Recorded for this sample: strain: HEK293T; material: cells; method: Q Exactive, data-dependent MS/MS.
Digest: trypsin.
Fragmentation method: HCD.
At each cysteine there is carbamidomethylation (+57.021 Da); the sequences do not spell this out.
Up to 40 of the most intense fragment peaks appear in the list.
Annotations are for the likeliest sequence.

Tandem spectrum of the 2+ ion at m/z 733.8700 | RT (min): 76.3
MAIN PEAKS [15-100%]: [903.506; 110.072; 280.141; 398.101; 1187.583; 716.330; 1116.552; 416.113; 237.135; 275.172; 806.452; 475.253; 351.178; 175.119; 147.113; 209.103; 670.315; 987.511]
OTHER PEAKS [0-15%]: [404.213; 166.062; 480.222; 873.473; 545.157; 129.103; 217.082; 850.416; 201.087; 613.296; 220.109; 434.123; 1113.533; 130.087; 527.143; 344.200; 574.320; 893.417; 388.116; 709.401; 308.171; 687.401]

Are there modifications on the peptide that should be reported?
The answer is yes: carbamylation on the N-terminus.

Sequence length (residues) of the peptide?
14 amino acid residues.

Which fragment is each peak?
- 110.07: immonium H
- 129.10: y(1)-H2O+
- 130.09: y(1)-NH3+
- 147.11: y(1)+
- 201.09: int(AE)
- 209.10: int(HA)
- 275.17: y(3)+
- 280.14: b(2)+
- 344.20: y(7)++
- 351.18: b(3)+
- 404.21: y(4)+
- 475.25: y(5)+
- 480.22: b(4)+
- 574.32: y(6)+
- 687.40: y(7)+
- 873.47: y(9)+
- 893.42: b(8)+
- 987.51: y(10)+
- 1116.55: y(11)+
- 1187.58: y(12)+

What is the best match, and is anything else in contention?
(carb)-VHAENGELVAEGAK
Probability: 99%

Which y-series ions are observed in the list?
y1, y3, y4, y5, y6, y7, y9, y10, y11 and y12.

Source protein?
Dihydropyrimidinase-related protein 5 (DPYSL5, Q9BPU6), residues 190 to 203.